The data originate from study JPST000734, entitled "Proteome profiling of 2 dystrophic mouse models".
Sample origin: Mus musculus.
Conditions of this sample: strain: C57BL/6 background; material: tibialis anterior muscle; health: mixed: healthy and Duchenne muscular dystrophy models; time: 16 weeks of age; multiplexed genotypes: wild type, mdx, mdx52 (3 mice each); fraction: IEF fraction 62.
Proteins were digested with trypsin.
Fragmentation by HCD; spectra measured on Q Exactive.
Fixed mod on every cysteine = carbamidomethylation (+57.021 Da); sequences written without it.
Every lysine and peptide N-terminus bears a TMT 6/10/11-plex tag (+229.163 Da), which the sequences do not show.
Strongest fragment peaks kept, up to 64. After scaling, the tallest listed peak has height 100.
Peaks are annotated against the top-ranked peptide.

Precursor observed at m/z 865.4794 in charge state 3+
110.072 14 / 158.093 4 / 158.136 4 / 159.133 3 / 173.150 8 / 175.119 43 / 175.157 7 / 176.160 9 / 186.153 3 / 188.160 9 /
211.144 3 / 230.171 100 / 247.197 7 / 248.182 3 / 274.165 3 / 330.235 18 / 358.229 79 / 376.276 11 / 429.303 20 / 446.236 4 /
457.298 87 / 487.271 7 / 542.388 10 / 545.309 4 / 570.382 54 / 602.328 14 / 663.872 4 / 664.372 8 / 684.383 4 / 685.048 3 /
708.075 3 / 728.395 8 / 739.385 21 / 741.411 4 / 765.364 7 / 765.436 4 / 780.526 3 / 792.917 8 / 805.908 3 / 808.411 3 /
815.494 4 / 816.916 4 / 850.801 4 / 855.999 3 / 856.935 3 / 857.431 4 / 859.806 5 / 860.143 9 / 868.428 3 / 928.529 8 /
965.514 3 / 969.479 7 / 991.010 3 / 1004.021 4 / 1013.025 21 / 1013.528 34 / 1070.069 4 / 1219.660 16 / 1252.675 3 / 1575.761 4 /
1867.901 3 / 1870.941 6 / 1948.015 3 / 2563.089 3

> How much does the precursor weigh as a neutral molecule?
2593.416 Da, where the mass equals 3 times (m/z − 1.00728).

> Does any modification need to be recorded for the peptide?
The answer is no.

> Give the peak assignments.
immonium H at 110.072 | y(1)-NH3 at 158.093 | y(1) at 175.119 | int. IP at 211.144 | cleaved tag at 230.171 | a(1) at 330.235 | b(1) at 358.229 | a(2) at 429.303 | y(4) at 446.236 | b(2) at 457.298 | a(3) at 542.388 | y(5) at 545.309 | b(3) at 570.382 | y(6) at 602.328 | y(10)^2 at 663.872 | y(11)^2 at 728.395 | y(7) at 739.385 | b(5) at 780.526 | y(12)^2 at 792.917 | y(13)^2 at 857.431 | prec-NH3^3 at 859.806 | prec-NH3^3 M+1 at 860.143 | y(8) at 868.428 | b(12)^2 at 928.529 | y(9) at 969.479 | y(16)-H2O^2 at 1004.021 | y(16)^2 at 1013.025 | y(16)^2 M+1 at 1013.528

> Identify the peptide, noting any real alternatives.
- QVIPLTEEEKTEHGVAAER (prob. 99%)

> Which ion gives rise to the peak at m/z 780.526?
What appears at m/z 780.526 is b(5), namely the first 5 residues (QVIPL), charge 1+.

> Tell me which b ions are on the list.
b1, b2, b3, b5 and b12.

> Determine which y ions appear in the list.
y1, y4, y5, y6, y7, y8, y9, y10, y11, y12, y13 and y16.

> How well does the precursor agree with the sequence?
Since the calculated m/z is 865.4779, the error works out to +1.8 ppm.